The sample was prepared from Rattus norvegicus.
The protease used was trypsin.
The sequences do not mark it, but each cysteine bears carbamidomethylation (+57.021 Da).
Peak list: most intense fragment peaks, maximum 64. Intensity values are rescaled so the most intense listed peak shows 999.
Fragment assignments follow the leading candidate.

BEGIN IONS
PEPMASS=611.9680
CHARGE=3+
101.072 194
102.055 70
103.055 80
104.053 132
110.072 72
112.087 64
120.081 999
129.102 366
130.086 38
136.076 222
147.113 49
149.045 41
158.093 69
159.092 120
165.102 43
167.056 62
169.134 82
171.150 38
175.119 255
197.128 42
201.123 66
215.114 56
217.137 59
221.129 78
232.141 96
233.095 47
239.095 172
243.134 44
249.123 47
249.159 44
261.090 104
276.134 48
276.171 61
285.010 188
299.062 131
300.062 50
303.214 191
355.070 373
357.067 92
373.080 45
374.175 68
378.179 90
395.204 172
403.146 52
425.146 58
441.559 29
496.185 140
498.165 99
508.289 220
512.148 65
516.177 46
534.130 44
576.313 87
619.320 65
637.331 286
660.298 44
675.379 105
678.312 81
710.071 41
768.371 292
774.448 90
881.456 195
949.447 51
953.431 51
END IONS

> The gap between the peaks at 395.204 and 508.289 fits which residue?
The residue mass of leucine or isoleucine (L/I) is 113.084, which matches the gap of 113.085.

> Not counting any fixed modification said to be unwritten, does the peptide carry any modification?
No modifications to list.

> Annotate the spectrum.
101.072 imm. Q, 102.055 imm. E, 104.053 imm. M, 112.087 imm. R-NH3, 120.081 imm. F, 136.076 imm. Y, 158.093 y1-NH3, 175.119 y1, 215.114 y2-NH3, 221.129 int(TF-CO), 232.141 y2, 233.095 int(ME-CO), 243.134 int(EL), 249.123 int(TF), 261.090 int(ME), 276.134 int(FQ), 276.171 b2, 374.175 b3-NH3, 378.179 y3-NH3, 395.204 y3, 403.146 int(DGET), 508.289 y4, 619.320 y5-H2O, 637.331 y5, 660.298 b6-H2O, 678.312 b6, 768.371 y6, 881.456 y7, 953.431 b8

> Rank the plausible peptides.
  FKDGETFQLMELYGR (0.99)

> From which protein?
Lipocalin/cytosolic fatty-acid binding domain-containing protein (LOC120102889, A0A8I6A7F8), residues 127 to 141 (not unique: other genes encoding it, 1).

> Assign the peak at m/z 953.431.
The peak at m/z 953.431 comes from b8, that is, the first 8 residues (FKDGETFQ), charge 1+.

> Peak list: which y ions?
y1, y2, y3, y4, y5, y6 and y7.